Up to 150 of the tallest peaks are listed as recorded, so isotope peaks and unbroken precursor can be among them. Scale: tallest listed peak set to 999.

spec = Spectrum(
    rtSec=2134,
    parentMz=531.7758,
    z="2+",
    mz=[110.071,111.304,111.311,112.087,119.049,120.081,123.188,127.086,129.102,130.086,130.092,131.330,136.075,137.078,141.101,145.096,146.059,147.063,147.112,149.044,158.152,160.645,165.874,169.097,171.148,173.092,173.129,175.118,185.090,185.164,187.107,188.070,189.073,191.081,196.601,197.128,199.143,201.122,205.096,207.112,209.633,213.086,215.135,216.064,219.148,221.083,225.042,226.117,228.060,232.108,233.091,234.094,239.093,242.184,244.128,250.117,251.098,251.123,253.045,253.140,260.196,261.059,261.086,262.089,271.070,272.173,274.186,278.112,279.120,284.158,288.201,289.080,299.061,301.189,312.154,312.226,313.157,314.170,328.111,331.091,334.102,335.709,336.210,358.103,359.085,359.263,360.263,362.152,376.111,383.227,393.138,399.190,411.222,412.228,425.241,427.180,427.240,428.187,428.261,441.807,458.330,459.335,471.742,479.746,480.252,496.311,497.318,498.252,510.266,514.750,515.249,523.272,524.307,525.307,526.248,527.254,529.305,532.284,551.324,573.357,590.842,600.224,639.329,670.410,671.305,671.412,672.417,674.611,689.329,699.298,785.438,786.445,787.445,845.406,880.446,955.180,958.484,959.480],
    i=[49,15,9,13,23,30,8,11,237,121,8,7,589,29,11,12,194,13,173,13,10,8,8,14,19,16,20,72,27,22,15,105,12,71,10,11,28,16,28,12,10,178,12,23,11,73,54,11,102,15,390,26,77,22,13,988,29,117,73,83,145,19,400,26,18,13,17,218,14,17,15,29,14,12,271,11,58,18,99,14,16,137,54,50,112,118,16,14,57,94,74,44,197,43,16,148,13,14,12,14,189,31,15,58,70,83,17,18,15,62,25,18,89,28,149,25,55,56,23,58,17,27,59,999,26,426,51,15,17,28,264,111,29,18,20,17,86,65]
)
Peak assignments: 147.112: y1 +K | 260.196: y2 +L | 359.263: y3 +V | 458.330: y4 +V | 573.357: y5 +D | 670.410: y6 +P | 335.709: y6(2+) | 785.438: y7 +D | 278.112: b2 +NY | 393.138: b3 +D | 129.102: y1-H2O | 130.086: y1-NH3 | 242.184: y2-H2O | 261.086: b2-NH3 | 376.111: b3-NH3 | 250.117: a2 | 171.148: VV-CO internal | 185.090: DP-CO internal | 199.143: VV internal | 213.086: DP internal | 312.154: PDV internal | 312.226: VVL internal | 314.170: DVV internal | 328.111: DPD internal | 411.222: PDVV internal | 427.180: DPDV internal | 524.307: PDVVL internal | 136.075: immonium Y | 137.078: immonium Y isotope | 251.123: a2 isotope | 262.089: b2-NH3 isotope | 313.157: PDV internal isotope | 336.210: y6(2+) isotope | 360.263: y3 isotope | 412.228: PDVV internal isotope | 428.187: DPDV internal isotope | 459.335: y4 isotope | 525.307: PDVVL internal isotope | 671.412: y6 isotope | 672.417: y6 2nd isotope | 786.445: y7 isotope | 787.445: y7 2nd isotope
Best candidate: NYDPDVVLK, very high
Chemical formula: C48H75N11O16
Explained intensity: 66%
Organism: Homo sapiens
Measured neutral mass: 1061.537 Da
Residues the ladder does not order: N1-Y2

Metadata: The sample originates from Homo sapiens. Fragment ions were generated by HCD.